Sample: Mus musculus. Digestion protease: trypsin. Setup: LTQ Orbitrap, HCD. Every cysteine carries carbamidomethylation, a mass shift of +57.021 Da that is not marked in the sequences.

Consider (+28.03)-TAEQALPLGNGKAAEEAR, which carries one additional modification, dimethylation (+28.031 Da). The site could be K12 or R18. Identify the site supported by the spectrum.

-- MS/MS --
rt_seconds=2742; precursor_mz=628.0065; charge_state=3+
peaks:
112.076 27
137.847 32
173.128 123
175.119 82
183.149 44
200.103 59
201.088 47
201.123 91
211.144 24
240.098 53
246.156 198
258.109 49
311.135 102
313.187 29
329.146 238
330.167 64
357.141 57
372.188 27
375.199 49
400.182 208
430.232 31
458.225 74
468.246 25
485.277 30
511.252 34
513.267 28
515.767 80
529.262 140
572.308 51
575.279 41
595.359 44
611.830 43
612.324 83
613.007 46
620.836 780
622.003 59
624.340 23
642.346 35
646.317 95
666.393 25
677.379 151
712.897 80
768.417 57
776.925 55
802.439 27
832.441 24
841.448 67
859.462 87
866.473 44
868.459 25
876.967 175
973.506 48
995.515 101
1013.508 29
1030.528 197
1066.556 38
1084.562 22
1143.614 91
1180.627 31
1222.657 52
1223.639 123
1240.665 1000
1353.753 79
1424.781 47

A fit to y1 at 175.119, y2 at 246.156 and y6 at 646.317 is obtained with K12 and not with R18. The modification sits at K12, so the peptide is (+28.03)-TAEQALPLGNGK(+28.03)AAEEAR.

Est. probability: 0.90
Identified fragments:
  173.13 a2
  175.12 y1
  183.15 int. LP-CO
  200.10 int. QA
  201.09 int. AE
  201.12 b2
  211.14 int. LP
  240.10 int. EQ-H2O
  246.16 y2
  258.11 int. EQ
  311.14 int. AEQ-H2O
  313.19 int. QAL
  329.15 int. AEQ
  330.17 b3
  375.20 y3
  400.18 int. AEQA
  430.23 y8 2+
  458.23 b4
  511.25 b5-H2O
  515.77 y10 2+
  529.26 b5
  572.31 y11 2+
  575.28 y5
  595.36 int. PLGNGK(+28.03)
  611.83 y12-H2O 2+
  612.32 y12-NH3 2+
  620.84 y12 2+
  622.00 precursor-H2O 3+
  624.34 b6-H2O
  642.35 b6
  646.32 y6
  677.38 y13 2+
  712.90 y14 2+
  768.42 y15-NH3 2+
  776.93 y15 2+
  802.44 y7
  832.44 y16-H2O 2+
  841.45 y16 2+
  859.46 y8
  868.46 y17-NH3 2+
  876.97 y17 2+
  973.51 y9
  1013.51 y10-NH3
  1030.53 y10
  1143.61 y11
  1222.66 y12-H2O
  1223.64 y12-NH3
  1240.67 y12
  1353.75 y13
  1424.78 y14